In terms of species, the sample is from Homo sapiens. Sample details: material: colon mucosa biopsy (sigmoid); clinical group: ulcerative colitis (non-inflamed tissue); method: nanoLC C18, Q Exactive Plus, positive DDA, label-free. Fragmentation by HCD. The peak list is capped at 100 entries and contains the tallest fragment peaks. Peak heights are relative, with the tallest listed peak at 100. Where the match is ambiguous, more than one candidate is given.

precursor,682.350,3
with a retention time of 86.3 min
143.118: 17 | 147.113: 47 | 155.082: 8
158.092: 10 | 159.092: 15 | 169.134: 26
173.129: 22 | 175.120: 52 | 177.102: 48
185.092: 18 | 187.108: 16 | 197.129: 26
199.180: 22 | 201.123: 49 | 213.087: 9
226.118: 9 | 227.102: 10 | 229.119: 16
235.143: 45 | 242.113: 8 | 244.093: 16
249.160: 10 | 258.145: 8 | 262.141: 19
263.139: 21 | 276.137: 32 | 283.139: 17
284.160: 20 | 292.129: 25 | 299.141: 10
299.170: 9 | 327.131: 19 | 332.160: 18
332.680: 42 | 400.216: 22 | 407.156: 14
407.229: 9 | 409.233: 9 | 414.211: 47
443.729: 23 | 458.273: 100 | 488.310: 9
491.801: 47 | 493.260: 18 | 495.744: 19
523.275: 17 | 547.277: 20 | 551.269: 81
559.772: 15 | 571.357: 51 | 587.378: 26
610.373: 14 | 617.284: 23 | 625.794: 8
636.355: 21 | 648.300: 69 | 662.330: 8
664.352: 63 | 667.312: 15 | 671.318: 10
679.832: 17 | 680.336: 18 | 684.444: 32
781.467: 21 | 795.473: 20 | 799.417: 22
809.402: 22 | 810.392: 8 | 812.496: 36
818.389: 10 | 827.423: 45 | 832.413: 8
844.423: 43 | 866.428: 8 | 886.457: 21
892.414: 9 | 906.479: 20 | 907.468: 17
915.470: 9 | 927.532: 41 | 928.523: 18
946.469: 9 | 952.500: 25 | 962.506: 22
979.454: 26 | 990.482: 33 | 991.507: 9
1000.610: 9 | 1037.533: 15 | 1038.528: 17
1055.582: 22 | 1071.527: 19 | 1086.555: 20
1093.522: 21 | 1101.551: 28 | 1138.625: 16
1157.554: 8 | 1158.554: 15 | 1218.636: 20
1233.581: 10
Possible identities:
  REQHLYYQDQLLPVSR (90%)
Mods: none
Formula: C91H141N27O27
Calculated mass: 2044.0490 Da
Measured neutral mass: 2044.028 Da
Order not shown by the fragments: R1-Q3, P13-S15
Assignments: 175.120 (y1) | 458.273 (y4) | 571.357 (y5) | 684.444 (y6) | 812.496 (y7) | 927.532 (y8) | 1055.582 (y9) | 1218.636 (y10) | 414.211 (b3) | 551.269 (b4) | 276.137 (b4^2+) | 664.352 (b5) | 332.680 (b5^2+) | 827.423 (b6) | 990.482 (b7) | 495.744 (b7^2+) | 559.772 (b8^2+) | 1233.581 (b9) | 617.284 (b9^2+) | 158.092 (y1-NH3) | 795.473 (y7-NH3) | 809.402 (b6-H2O) | 810.392 (b6-NH3) | 523.275 (a4) | 636.355 (a5) | 799.417 (a6) | 284.160 (int(PVS)) | 407.156 (int(YQD))